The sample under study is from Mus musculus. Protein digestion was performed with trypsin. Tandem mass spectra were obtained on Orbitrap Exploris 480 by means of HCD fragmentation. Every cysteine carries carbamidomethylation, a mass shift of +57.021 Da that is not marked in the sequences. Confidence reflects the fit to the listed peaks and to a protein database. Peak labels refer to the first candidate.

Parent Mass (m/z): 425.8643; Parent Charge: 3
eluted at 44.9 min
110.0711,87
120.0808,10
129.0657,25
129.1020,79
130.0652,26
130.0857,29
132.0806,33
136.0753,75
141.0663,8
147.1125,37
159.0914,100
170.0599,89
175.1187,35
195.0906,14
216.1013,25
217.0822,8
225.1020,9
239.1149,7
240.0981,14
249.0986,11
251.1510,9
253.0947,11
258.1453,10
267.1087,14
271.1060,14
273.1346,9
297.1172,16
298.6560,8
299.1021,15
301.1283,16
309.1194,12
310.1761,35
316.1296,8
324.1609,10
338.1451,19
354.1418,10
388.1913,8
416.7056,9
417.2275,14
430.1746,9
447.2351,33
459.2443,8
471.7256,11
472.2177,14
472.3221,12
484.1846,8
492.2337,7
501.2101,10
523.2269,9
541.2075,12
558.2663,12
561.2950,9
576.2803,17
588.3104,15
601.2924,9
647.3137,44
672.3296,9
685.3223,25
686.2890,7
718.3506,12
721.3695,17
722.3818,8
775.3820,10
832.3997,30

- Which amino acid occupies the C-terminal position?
  Lysine (K).

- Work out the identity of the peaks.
  110.0711 (H immonium) | 129.0657 (int(GA)) | 129.1020 (y1-18) | 130.0857 (y1-17) | 136.0753 (Y immonium) | 147.1125 (y1) | 159.0914 (W immonium) | 239.1149 (int(EH-28)) | 249.0986 (int(EH-18)) | 267.1087 (int(EH)) | 273.1346 (int(HY-28)) | 301.1283 (int(HY)) | 310.1761 (y2) | 316.1296 (b2) | 324.1609 (y5(2+)) | 338.1451 (int(AEH)) | 388.1913 (y7(2+)) | 416.7056 (y8(2+)) | 430.1746 (int(EHY)) | 447.2351 (y3) | 471.7256 (y9-18(2+)) | 472.2177 (y9-17(2+)) | 484.1846 (b4-17) | 501.2101 (b4) | 541.2075 (b5-17) | 558.2663 (y4-18) | 576.2803 (y4) | 647.3137 (y5) | 718.3506 (y6) | 775.3820 (y7) | 832.3997 (y8)

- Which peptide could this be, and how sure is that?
  WEQGGAAEHYK
Estimated confidence: high, 99%

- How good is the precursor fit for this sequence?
  Calculated m/z: 425.8633; error: +2.4 ppm.

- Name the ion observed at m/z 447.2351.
  m/z 447.2351 is y3: the last 3 residues (HYK), charge 1+.